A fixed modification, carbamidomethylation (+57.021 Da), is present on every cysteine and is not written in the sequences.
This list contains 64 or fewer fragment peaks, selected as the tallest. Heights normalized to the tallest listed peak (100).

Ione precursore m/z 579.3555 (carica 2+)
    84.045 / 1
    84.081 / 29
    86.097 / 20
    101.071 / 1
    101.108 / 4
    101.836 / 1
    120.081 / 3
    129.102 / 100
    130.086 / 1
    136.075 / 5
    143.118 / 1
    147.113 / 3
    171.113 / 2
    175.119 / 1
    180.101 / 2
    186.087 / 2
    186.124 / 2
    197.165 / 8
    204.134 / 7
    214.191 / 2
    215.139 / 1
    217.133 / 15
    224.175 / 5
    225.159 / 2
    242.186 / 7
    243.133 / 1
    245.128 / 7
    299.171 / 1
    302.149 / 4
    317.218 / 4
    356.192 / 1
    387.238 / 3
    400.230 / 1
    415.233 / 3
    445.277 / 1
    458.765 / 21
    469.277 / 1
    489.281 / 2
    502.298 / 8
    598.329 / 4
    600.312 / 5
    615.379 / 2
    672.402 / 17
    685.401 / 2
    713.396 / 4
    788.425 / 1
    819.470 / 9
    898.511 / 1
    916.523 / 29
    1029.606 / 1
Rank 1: KIPFGIGQIGK
ID confidence: moderate
Other possibilities: KLPFGIGQIGK (very weak)
These differ only by I and L, which have the same mass.
Observed mass: 1156.696 Da
Annotation (first sequence): 147.113 = y1, 204.134 = y2, 317.218 = y3, 445.277 = y4, 502.298 = y5, 615.379 = y6, 672.402 = y7, 819.470 = y8, 916.523 = y9, 458.765 = y9++, 1029.606 = y10, 242.186 = b2, 129.102 = y1-H2O, 130.086 = y1-NH3, 186.124 = y2-H2O, 224.175 = b2-H2O, 225.159 = b2-NH3, 469.277 = b4-NH3, 101.108 = a1, 214.191 = a2, 143.118 = int. GI-CO, 171.113 = int. GI, 186.087 = int. GQ, 217.133 = int. PF-CO, 245.128 = int. PF, 299.171 = int. IGQ, 302.149 = int. PFG, 356.192 = int. GIGQ, 415.233 = int. IPFG, 600.312 = int. PFGIGQ, 84.045 = Q-NH3 immonium, 84.081 = K-NH3 immonium, 86.097 = L/I immonium, 101.071 = Q immonium, 120.081 = F immonium

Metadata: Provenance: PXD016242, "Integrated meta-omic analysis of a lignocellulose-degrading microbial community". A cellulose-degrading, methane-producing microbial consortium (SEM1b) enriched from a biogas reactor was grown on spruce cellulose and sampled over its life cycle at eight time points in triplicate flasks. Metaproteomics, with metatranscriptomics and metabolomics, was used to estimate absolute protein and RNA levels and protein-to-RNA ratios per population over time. Conditions of this sample: organism: SEM1b microbial consortium (Ruminiclostridium thermocellum, Coprothermobacter proteolyticus, Methanothermobacter thermautotrophicus and others); material: cells from culture; medium: spruce cellulose medium; time: 18 h. Protein cleavage by trypsin. Instrument: Q Exactive (fragmentation by HCD).